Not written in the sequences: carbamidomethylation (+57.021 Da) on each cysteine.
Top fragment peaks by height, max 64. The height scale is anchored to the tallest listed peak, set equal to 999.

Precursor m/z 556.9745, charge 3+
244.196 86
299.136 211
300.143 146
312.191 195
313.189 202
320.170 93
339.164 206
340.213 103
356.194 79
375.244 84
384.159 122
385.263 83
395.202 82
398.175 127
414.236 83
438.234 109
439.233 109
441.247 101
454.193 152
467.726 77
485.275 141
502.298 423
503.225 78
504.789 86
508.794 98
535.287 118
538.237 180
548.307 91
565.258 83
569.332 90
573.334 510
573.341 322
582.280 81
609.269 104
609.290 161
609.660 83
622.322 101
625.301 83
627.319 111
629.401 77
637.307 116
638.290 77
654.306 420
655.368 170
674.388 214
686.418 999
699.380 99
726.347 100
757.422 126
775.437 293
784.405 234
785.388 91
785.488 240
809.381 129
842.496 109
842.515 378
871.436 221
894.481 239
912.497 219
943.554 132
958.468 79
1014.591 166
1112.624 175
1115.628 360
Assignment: YYAVTGATGVLAQLNK
Conf.: firm
Modifications: none
Chemical formula: C76H121N19O23
Calculated mass: 1667.8883 Da
Precursor mass error: +8.0 ppm
Share of listed intensity explained: 36%
Bonds covered: 8 of 15
Fragment ions: y6 (686.418) | y5 (573.334) | y4 (502.298) | y8 (842.515) | y7 (785.488) | a2 (299.136) | int LAQ (313.189) | y10 (1014.591) | y4-NH3 (485.275) | y9 (943.554) | b8-H2O (809.381) | b3 (398.175) | b6-H2O (637.307) | b7 (726.347) | int QLN (356.194)

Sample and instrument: The material is from Chryseobacterium nematophagum. Sample details: material: culture supernatant (secreted proteins); time: overnight culture; extract: TCA precipitation. Proteins were proteolysed with trypsin. Data acquired on timsTOF HT.